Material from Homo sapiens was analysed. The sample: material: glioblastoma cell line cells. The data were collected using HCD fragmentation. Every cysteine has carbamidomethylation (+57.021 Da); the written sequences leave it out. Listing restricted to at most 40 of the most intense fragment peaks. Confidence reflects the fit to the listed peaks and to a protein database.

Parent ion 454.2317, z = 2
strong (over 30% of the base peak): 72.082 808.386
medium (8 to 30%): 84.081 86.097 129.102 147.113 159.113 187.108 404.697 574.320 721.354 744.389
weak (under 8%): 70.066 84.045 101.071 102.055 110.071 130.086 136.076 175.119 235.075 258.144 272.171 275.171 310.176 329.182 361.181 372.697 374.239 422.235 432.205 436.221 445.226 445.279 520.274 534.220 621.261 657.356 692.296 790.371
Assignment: VSM[+15.9949]EAVQK
Confidence in the match: 0.99
Modified residues: oxidation on M3
Chemical formula: C37H66N10O14S
Theoretical neutral mass: 906.4481 Da
Share of listed intensity explained: 86%
Bond coverage: 7 of 7
Protein match: Quinone oxidoreductase-like protein 1 (CRYZL1, O95825)
Organism: Homo sapiens
Order taken from the database: none
Assignments: 72.082 V immonium; 84.045 E-H2O immonium; 84.081 K-NH3 immonium; 101.071 Q immonium; 102.055 E immonium; 129.102 y1-H2O; 130.086 y1-NH3; 147.113 y1; 159.113 a2; 187.108 b2; 235.075 int SM[+15.9949]; 258.144 y2-NH3; 275.171 y2; 329.182 y6-CH4SO 2+; 361.181 y6 2+; 372.697 y7-CH4SO 2+; 374.239 y3; 404.697 y7 2+; 422.235 parent-CH4SO 2+; 445.226 parent-H2O 2+; 445.279 y4; 534.220 b5; 574.320 y5; 657.356 y6-CH4SO; 721.354 y6; 744.389 y7-CH4SO; 790.371 y7-H2O; 808.386 y7